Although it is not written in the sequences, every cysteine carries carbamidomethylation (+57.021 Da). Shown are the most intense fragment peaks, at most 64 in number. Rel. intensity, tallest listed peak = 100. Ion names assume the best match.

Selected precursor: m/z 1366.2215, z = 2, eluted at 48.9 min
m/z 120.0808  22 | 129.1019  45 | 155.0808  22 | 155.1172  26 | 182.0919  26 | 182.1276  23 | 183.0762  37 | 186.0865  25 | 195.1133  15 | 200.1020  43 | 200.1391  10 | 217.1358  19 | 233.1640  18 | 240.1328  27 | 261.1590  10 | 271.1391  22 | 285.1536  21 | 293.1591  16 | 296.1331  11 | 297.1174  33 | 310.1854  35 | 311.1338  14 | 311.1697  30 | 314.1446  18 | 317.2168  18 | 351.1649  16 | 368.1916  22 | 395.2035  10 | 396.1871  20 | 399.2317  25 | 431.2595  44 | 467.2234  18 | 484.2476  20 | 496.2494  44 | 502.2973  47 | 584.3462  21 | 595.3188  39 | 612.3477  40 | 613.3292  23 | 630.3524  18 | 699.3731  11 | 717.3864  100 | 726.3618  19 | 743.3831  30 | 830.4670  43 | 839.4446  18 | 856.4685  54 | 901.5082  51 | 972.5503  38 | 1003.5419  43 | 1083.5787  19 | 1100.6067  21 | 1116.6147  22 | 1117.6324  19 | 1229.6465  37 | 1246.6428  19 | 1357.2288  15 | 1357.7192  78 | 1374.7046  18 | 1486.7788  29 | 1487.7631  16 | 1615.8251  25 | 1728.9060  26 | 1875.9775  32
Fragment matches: 317.2168 = y3 +GIK; 431.2595 = y4 +N; 502.2973 = y5 +A; 630.3524 = y6 +Q; 717.3864 = y7 +S; 830.4670 = y8 +L; 901.5082 = y9 +A; 972.5503 = y10 +A; 1100.6067 = y11 +Q; 1229.6465 = y12 +E; 1486.7788 = y14 +EK; 1615.8251 = y15 +E; 1728.9060 = y16 +L; 1875.9775 = y17 +F; 200.1391 = b2 +KA; 399.2317 = b4 +QA; 612.3477 = b6 +NV; 743.3831 = b7 +M; 856.4685 = b8 +L; 1003.5419 = b9 +F; 1116.6147 = b10 +L; 1374.7046 = b12 +EE; 129.1019 = y1-H2O; 613.3292 = y6-NH3; 699.3731 = y7-H2O; 1083.5787 = y11-NH3; 182.1276 = b2-H2O; 310.1854 = b3-H2O; 311.1697 = b3-NH3; 496.2494 = b5-NH3; 595.3188 = b6-NH3; 726.3618 = b7-NH3; 839.4446 = b8-NH3; 584.3462 = a6; 1357.2288 = p-H2O(2+); 186.0865 = internal AN; 200.1020 = internal AQ; 233.1640 = internal LF-CO; 261.1590 = internal LF; 271.1391 = internal AQA; 285.1536 = internal ANV; 314.1446 = internal QAN; 120.0808 = immonium F
Proposed peptide: KAQANVMLFLEEKEQAALSQANGIK (confidence 0.99)
Elemental formula: C119H199N33O38S
Explained intensity: 73%
Precursor neutral mass: 2730.428 Da

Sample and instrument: Sample source (organism): Homo sapiens. Digestion protease: trypsin. Dissociation method: HCD.